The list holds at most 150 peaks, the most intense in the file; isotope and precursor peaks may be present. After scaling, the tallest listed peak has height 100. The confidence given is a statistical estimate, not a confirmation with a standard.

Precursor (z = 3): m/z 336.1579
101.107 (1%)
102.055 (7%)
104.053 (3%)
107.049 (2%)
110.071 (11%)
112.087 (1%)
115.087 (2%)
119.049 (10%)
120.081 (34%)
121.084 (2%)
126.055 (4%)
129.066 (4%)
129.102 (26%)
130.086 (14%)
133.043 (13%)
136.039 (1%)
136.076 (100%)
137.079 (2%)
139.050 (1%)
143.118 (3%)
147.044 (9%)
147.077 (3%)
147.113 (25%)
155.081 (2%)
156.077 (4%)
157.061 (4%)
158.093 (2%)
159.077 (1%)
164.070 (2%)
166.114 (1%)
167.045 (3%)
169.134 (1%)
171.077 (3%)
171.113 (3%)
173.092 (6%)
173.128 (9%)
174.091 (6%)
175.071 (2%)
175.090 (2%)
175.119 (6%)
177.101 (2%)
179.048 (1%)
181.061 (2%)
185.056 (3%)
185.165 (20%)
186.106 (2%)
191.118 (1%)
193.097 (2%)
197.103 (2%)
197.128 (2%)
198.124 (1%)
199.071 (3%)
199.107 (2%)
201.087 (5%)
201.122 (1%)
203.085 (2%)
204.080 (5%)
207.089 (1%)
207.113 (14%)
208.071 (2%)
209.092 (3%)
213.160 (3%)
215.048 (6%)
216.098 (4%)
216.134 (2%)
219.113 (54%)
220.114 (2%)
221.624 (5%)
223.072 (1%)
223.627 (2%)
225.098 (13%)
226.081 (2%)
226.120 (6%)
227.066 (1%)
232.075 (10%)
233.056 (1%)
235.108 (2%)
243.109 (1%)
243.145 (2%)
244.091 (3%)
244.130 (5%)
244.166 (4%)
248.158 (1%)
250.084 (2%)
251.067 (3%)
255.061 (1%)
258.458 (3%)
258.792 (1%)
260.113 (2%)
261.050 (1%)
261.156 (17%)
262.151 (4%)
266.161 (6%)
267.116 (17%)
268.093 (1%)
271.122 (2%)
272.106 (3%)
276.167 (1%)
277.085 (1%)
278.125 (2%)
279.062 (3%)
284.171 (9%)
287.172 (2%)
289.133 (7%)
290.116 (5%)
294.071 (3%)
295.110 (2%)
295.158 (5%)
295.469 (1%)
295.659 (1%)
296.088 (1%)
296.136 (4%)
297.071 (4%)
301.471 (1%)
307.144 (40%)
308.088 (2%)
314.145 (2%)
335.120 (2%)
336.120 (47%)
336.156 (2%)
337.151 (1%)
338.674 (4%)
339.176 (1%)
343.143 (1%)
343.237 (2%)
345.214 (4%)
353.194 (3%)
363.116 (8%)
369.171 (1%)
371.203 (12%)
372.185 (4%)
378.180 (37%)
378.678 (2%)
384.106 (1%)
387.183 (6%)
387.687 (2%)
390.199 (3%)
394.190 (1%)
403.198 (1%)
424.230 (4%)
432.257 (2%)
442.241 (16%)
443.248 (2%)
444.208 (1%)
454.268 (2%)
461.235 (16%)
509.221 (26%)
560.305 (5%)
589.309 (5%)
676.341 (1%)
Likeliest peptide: NESSFASHK
Confidence: high, 99%
Not ruled out: none found
Modified residues: none
Theoretical neutral mass: 1005.4516 Da
Precursor mass error: +0.3 ppm
Observed mass: 1005.452 Da
Assigned peaks:
- immonium K, 101.107
- immonium E, 102.055
- immonium H, 110.071
- immonium F, 120.081
- immonium F isotope, 121.084
- y1-H2O, 129.102
- y1-NH3, 130.086
- y1, 147.113
- y3-H2O++, 177.101
- y3++, 186.106
- a2, 216.098
- y4++, 221.624
- b2-H2O, 226.081
- y6+++, 226.120
- b2-NH3, 227.066
- b2, 244.091
- y2-H2O, 266.161
- y2, 284.171
- y5++, 295.158
- y5++ isotope, 295.659
- precursor+++, 336.156
- y6++, 338.674
- y6++ isotope, 339.176
- y3-H2O, 353.194
- y3, 371.203
- y4-H2O, 424.230
- y4, 442.241
- y4 isotope, 443.248
- y5, 589.309
- y6, 676.341

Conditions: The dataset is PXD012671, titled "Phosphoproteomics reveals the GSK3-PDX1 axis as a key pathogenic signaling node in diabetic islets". Species in the dataset: Homo sapiens and Mus musculus. The peptides come from proteins digested with trypsin. These are HCD spectra acquired on Q Exactive.